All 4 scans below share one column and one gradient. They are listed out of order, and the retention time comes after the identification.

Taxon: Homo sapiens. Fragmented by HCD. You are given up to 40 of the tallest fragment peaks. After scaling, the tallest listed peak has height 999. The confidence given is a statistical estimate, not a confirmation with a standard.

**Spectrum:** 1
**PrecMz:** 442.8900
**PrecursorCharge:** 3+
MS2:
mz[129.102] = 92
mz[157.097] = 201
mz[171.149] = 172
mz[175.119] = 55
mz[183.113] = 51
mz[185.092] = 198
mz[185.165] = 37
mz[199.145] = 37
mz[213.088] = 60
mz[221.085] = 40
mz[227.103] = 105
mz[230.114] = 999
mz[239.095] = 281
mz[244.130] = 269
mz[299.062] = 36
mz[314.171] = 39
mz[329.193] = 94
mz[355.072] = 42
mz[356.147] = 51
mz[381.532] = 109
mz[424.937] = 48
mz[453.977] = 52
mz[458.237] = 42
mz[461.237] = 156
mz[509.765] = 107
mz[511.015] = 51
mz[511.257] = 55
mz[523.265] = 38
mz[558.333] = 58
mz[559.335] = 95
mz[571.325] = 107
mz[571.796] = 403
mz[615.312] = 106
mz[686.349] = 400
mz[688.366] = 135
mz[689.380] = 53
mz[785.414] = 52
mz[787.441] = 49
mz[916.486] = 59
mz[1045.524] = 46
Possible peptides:
* PSPEEVEQQKR (confidence 90%)
Matched peaks: [(157.097, "a2"), (175.119, "y1"), (185.092, "b2"), (356.147, "int(PEE)"), (381.532, "y9+++"), (523.265, "y8++"), (559.335, "y4"), (571.796, "y9++"), (615.312, "y10++"), (688.366, "y5"), (787.441, "y6"), (916.486, "y7"), (1045.524, "y8")]
Eluted at 21.1 min

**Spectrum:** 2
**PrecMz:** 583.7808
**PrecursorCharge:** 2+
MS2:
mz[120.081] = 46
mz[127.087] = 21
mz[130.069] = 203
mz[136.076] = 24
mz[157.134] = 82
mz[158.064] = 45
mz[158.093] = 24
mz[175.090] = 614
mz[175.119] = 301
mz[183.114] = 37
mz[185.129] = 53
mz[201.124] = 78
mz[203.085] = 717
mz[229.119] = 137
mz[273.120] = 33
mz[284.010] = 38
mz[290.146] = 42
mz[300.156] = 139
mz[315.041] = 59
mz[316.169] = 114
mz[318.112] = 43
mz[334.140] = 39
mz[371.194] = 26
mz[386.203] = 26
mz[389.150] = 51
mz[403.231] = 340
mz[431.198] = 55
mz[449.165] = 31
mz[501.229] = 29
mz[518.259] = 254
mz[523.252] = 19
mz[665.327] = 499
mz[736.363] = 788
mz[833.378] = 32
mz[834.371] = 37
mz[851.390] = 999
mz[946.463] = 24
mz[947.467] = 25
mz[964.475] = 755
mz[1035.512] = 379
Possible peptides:
* MALDAFDLDR (confidence 99%)
Matched peaks: [(120.081, "F immonium"), (157.134, "int(AL-CO)"), (158.093, "y1-NH3"), (175.090, "a2"), (175.119, "y1"), (185.129, "int(AL)"), (201.124, "int(LD-CO)"), (203.085, "b2"), (229.119, "int(LD)"), (273.120, "y2-NH3"), (290.146, "y2"), (300.156, "int(ALD)"), (316.169, "b3"), (334.140, "int(DAF)"), (371.194, "int(ALDA)"), (386.203, "y3-NH3"), (403.231, "y3"), (431.198, "b4"), (449.165, "int(DAFD)"), (501.229, "y4-NH3"), (518.259, "y4"), (665.327, "y5"), (736.363, "y6"), (833.378, "y7-H2O"), (834.371, "y7-NH3"), (851.390, "y7"), (946.463, "y8-H2O"), (947.467, "y8-H2O 13C"), (964.475, "y8"), (1035.512, "y9")]
Eluted at 47.4 min

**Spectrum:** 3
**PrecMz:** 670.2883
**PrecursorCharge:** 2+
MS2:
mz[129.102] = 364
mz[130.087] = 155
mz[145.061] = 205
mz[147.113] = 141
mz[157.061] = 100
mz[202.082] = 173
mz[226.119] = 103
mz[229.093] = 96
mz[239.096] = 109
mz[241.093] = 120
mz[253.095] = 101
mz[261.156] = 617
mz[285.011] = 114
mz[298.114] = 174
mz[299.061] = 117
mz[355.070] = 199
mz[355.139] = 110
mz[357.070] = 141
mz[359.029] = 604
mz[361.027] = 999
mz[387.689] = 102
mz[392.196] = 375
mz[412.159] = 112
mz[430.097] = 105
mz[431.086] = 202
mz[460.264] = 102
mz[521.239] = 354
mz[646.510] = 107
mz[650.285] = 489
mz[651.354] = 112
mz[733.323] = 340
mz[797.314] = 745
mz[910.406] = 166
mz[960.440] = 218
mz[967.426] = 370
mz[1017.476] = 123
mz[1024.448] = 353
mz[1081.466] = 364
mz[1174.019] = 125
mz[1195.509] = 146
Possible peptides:
* SGGGGGGLM[Oxidation]EEMNK (confidence 99%)
Matched peaks: [(129.102, "y1-H2O"), (130.087, "y1-NH3"), (145.061, "b2"), (147.113, "y1"), (202.082, "b3"), (229.093, "int(GGGG)"), (241.093, "b4-H2O"), (261.156, "y2"), (298.114, "b5-H2O"), (355.139, "b6-H2O"), (392.196, "y3"), (412.159, "b7-H2O"), (521.239, "y4"), (650.285, "y5"), (733.323, "y6-CH4SO"), (797.314, "y6"), (910.406, "y7"), (960.440, "y9-CH4SO"), (967.426, "y8"), (1024.448, "y9"), (1081.466, "y10"), (1195.509, "y12")]
Eluted at 24.9 min

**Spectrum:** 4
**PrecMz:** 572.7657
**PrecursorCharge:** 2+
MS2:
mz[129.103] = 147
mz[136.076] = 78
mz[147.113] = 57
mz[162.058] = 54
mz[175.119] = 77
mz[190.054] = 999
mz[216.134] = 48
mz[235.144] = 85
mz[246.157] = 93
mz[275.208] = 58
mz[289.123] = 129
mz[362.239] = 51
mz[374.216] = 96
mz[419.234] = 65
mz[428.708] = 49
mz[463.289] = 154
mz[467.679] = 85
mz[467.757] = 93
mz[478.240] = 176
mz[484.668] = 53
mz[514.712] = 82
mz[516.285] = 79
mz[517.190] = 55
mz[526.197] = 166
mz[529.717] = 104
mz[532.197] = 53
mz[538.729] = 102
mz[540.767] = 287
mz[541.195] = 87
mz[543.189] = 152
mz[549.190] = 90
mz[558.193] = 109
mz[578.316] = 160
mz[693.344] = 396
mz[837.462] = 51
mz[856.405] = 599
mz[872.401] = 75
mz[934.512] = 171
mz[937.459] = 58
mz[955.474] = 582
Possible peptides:
* [Acetyl]-M[Oxidation]VYDDTSKK (confidence 99%)
Matched peaks: [(129.103, "y1-H2O"), (136.076, "Y immonium"), (147.113, "y1"), (162.058, "a1"), (190.054, "b1"), (216.134, "int(SK)"), (275.208, "y2"), (289.123, "b2"), (362.239, "y3"), (428.708, "y7++"), (463.289, "y4"), (478.240, "y8++"), (540.767, "p-CH4SO++"), (578.316, "y5"), (693.344, "y6"), (856.405, "y7"), (937.459, "y8-H2O"), (955.474, "y8")]
Eluted at 27.5 min